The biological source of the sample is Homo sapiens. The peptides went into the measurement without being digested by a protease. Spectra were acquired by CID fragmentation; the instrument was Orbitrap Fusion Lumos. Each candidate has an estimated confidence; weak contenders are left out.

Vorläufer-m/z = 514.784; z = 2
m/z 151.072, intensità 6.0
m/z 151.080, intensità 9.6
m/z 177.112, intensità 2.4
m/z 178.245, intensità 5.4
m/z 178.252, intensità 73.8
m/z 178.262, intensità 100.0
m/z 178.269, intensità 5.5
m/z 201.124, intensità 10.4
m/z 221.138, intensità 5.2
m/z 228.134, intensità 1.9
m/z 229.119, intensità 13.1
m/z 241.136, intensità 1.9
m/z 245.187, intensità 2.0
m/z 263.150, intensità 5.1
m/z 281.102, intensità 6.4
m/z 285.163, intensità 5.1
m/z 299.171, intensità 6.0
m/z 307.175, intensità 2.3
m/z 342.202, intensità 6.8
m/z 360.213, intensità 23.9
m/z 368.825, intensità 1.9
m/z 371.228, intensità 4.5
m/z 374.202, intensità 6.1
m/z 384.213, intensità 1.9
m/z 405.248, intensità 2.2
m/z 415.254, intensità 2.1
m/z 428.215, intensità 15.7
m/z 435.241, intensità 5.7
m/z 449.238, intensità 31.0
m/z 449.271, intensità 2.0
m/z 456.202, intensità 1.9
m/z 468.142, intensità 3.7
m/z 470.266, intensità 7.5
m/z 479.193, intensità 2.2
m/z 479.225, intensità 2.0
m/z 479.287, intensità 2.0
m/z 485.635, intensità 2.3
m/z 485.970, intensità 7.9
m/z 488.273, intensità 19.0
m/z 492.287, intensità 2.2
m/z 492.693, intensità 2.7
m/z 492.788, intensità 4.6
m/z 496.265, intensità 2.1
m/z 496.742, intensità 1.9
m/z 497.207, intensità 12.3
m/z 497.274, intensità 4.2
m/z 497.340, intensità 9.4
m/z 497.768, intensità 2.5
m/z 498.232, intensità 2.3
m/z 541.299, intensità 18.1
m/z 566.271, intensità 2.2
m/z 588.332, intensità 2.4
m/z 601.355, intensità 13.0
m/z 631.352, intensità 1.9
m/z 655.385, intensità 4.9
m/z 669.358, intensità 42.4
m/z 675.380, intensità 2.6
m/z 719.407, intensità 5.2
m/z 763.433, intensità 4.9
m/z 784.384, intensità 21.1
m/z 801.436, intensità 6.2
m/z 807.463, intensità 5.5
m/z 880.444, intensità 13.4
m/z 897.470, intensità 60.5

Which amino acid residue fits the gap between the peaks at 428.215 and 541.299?
With a residue mass of 113.084, leucine or isoleucine (L/I) matches the gap of 113.084.

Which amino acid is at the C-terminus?
L/I = leucine or isoleucine.

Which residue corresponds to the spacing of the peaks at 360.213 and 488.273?
The interval measures 128.060 and matches glutamine (Q), residue mass 128.059.

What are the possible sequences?
NLAELQDLL
Match probability: 99%

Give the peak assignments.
{"228.134": "b2", "245.187": "y2", "299.171": "b3", "342.202": "y3-H2O", "360.213": "y3", "428.215": "b4", "470.266": "y4-H2O", "488.273": "y4", "541.299": "b5", "601.355": "y5", "669.358": "b6", "784.384": "b7", "801.436": "y7", "880.444": "b8-NH3", "897.470": "b8"}